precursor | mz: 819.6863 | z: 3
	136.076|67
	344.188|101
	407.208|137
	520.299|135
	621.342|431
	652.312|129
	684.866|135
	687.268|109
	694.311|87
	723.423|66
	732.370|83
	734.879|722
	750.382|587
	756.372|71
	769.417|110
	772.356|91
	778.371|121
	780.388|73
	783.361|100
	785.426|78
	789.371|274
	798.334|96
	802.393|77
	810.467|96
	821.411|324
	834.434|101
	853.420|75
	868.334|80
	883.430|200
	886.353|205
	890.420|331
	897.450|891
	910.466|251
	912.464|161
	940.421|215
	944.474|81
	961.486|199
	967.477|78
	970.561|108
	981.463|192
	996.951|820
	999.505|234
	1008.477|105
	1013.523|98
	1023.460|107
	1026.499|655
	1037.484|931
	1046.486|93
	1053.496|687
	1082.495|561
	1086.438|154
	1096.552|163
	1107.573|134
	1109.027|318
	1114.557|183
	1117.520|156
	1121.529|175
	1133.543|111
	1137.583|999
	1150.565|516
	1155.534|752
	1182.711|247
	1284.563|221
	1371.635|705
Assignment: AEEGDGGAQAAESEEEFETLMTR
Probability correct: 0.99
Theoretical neutral mass: 2456.0285 Da | Error: +3.5 ppm | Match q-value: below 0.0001 | Observed mass: 2456.037 Da
Interpreted peaks:
y3 407.21
y4 520.30
y5 621.34
b8 687.27
y6-H2O 732.37
y6 750.38
b10-H2O 868.33
b10 886.35
y7 897.45
y8-H2O 1008.48
y8 1026.50
b12 1086.44
y9 1155.53
y10 1284.56
y11 1371.64

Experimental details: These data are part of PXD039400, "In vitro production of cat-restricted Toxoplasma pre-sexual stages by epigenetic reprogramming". The study's record names Homo sapiens and Toxoplasma gondii RH. Conditions of this sample: strain: RH AP2XII-1 mAID / AP2XI-2 mAID; material: infected human foreskin fibroblast cells; genotype: AP2XII-1 and AP2XI-2 conditional double knockdown (auxin-inducible degron); treatment: indole-3-acetic acid (AP2 depletion); time: 48 h; medium: DMEM with 10% fetal bovine serum. Cleaved with trypsin. Data acquired on Q Exactive HF.